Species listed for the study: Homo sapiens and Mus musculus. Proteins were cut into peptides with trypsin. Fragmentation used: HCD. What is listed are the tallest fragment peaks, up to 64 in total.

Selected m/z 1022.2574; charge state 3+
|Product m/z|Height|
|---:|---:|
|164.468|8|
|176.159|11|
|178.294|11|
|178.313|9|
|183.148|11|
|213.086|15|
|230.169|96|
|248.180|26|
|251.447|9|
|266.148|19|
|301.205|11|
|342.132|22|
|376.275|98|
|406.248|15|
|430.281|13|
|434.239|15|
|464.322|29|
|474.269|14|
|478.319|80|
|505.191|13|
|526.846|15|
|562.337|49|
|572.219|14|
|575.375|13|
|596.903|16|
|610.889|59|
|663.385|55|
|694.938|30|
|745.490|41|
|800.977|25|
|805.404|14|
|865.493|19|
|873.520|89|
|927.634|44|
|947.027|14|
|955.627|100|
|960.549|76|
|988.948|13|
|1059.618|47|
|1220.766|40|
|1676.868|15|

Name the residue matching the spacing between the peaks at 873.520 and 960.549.
The residue mass of serine (S) is 87.032, which matches the gap of 87.029.

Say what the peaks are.
376.275	y1 +K[+229.1629]
562.337	y3 +GE
663.385	y4 +T
873.520	y6 +PI
960.549	y7 +S
1059.618	y8 +V
1676.868	y13
301.205	b1 +[+229.1629]-A
745.490	b3 +SK[+229.1629]
955.627	b5 +PL
478.319	b5 2+
526.846	b6 2+ +P
575.375	b7 2+ +P
1220.766	b8 +A
610.889	b8 2+
694.938	b10 2+ +PA
800.977	b12 2+ +PD
865.493	b13 2+ +E
947.027	b14 2+ +Y
927.634	a5
213.086	int. PD
266.148	int. PPA
434.239	int. PPAPA
505.191	int. PDEY
230.169	cleaved tag

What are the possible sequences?
[+229.1629]-ASK[+229.1629]PLPPAPAPDEYLVSPITGEK[+229.1629] - secure, 99%

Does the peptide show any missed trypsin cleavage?
None present.